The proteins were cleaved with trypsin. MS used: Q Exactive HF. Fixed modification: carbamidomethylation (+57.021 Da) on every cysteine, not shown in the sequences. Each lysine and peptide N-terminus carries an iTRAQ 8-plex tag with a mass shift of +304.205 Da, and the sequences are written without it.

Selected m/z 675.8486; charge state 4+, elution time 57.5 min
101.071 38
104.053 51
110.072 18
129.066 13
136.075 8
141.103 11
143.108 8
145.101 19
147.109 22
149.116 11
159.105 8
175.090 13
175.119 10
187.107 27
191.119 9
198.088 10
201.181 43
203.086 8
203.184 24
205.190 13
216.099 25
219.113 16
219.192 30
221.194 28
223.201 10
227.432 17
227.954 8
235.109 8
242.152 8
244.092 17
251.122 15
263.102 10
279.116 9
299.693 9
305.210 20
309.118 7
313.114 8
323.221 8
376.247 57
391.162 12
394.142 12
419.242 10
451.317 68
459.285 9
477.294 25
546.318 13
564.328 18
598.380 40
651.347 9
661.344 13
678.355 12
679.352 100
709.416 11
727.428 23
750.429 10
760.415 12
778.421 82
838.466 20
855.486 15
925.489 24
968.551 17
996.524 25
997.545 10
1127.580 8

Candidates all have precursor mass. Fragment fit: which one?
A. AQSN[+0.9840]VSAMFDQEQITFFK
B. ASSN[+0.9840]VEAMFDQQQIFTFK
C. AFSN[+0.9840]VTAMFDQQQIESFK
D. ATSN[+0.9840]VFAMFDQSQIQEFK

Candidate D: ATSN[+0.9840]VFAMFDQSQIQEFK.

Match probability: 0.99
Fragment annotation:
- 101.071: imm Q
- 104.053: imm M
- 175.090: internal AM-CO
- 191.119: internal FA-CO
- 198.088: internal QS-H2O
- 203.086: internal AM
- 216.099: internal QS
- 219.113: internal FA
- 235.109: internal FD-CO
- 244.092: internal DQ
- 251.122: internal MF-CO
- 263.102: internal FD
- 279.116: internal MF
- 299.693: y2²⁺
- 305.210: intact tag
- 376.247: b1
- 391.162: internal FDQ
- 394.142: internal MFD
- 419.242: y4-H2O²⁺
- 451.317: y1
- 459.285: b2-H2O
- 477.294: b2
- 546.318: b3-H2O
- 564.328: b3
- 598.380: y2
- 661.344: b4-H2O
- 679.352: b4
- 709.416: y3-H2O
- 727.428: y3
- 750.429: a5
- 760.415: b5-H2O
- 778.421: b5
- 838.466: y4-NH3
- 855.486: y4
- 925.489: b6
- 968.551: y5
- 996.524: b7
- 1127.580: b8